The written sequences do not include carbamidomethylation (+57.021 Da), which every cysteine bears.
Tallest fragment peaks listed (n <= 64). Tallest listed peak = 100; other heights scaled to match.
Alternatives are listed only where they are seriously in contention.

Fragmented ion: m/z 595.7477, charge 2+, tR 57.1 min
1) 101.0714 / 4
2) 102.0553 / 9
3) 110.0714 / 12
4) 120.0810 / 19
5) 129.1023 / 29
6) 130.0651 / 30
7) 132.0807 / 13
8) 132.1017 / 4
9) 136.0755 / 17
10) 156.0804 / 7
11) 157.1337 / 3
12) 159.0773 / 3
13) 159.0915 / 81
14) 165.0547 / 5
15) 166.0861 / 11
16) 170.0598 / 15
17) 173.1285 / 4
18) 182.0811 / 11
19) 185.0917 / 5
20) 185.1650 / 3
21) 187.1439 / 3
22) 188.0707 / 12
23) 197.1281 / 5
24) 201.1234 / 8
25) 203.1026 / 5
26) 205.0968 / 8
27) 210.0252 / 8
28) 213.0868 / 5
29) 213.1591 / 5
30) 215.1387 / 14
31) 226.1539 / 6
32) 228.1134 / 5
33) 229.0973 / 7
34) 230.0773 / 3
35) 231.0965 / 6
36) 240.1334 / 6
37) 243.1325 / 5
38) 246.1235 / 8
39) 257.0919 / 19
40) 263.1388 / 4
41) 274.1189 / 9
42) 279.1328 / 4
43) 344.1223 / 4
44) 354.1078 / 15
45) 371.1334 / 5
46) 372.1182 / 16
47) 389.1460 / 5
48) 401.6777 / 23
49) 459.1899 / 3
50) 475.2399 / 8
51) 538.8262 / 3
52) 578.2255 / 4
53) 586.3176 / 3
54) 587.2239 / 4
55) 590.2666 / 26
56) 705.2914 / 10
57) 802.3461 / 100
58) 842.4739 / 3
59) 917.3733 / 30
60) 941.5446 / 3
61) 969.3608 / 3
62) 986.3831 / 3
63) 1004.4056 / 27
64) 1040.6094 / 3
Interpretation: WSDPDDRGGW (prob. 0.99)
Error: +1.7 ppm | Explained intensity: 48% | Precursor neutral mass: 1189.481 Da | Order not shown by the fragments: R7-G9
Fragment ions: 159.0915 imm W; 185.0917 int DP-28; 205.0968 y1; 213.0868 int DP; 246.1235 a2; 274.1189 b2; 371.1334 b3-18; 389.1460 b3; 401.6777 y7^2; 459.1899 y8^2; 475.2399 y4; 590.2666 y5; 705.2914 y6; 802.3461 y7; 917.3733 y8; 969.3608 b9-17; 1004.4056 y9

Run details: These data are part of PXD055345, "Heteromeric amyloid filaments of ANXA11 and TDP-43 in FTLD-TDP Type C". Sample origin: Homo sapiens. Enzyme: chymotrypsin. Data were collected with HCD fragmentation on Q Exactive Plus.